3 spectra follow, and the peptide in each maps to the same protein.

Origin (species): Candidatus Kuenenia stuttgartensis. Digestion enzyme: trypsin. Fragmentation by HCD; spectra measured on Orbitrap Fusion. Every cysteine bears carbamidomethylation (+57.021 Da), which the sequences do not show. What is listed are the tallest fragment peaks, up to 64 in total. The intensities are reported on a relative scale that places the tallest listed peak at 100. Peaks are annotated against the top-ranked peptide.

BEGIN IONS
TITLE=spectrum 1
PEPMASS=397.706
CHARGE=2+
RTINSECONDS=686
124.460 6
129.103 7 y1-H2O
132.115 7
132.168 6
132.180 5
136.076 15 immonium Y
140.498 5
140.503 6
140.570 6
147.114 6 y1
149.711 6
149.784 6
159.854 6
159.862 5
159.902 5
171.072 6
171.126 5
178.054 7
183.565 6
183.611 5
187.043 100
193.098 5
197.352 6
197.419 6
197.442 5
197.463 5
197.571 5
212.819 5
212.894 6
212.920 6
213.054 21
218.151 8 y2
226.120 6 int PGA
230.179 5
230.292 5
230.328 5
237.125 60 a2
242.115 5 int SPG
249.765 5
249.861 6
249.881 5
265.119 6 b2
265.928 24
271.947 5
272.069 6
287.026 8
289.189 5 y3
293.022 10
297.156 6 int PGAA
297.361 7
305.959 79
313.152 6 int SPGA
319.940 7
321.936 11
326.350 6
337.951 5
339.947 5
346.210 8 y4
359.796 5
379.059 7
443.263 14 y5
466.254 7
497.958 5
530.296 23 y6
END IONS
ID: TYSPGAAK
Reliability: 0.99
Alternatives: n/a

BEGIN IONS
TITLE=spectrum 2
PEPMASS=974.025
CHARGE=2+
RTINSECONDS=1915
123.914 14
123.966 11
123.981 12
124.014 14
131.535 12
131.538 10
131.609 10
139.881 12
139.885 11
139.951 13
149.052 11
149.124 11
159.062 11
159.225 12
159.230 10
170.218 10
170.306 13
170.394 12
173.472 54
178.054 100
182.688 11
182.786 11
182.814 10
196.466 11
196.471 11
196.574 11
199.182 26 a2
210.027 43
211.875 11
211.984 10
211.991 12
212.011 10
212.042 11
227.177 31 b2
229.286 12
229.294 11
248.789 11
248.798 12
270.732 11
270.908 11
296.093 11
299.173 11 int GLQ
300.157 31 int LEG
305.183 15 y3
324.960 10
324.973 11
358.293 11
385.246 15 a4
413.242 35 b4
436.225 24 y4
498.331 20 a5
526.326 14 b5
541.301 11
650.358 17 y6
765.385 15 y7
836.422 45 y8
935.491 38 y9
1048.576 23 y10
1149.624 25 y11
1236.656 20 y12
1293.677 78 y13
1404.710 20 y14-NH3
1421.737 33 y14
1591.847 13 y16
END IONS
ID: ILEGLQGSTLVADTIMASK
Reliability: 0.99
Alternatives: n/a

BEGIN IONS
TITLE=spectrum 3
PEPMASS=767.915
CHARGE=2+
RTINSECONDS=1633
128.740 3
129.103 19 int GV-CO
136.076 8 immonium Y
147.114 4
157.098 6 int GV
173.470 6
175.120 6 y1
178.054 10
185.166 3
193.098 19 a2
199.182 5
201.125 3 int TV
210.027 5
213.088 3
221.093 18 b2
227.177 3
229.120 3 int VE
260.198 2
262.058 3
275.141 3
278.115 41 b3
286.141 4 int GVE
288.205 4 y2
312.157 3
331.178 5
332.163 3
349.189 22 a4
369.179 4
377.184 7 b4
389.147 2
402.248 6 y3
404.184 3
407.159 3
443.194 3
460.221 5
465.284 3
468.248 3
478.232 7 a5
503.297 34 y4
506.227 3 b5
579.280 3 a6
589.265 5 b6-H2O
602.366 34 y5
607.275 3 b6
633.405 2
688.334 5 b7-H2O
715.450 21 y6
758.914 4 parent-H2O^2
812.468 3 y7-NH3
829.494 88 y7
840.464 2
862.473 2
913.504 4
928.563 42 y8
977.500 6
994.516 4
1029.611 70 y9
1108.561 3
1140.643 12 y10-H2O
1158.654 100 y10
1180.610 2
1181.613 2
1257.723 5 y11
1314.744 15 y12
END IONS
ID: GYGVETVNLVTNLR
Reliability: 0.99
Alternatives: n/a
Likely interfering peptide: IITHPNFNGNTLDNDIM[+15.9949]LIK [z=3] - y1 147.114, b2 227.177, y2 260.198, b4 465.284, y5 633.405, y7 862.473, y8 977.500, b9 994.516, b10 1108.561

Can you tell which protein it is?
PEGA domain-containing protein (KsCSTR_00820, Q1PV60, Kuenenia stuttgartiensis).

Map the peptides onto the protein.
TYSPGAAK (84-91), GYGVETVNLVTNLR (134-147), ILEGLQGSTLVADTIMASK (152-170).

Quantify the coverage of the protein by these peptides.
In residues: 41 of 377, or 11%.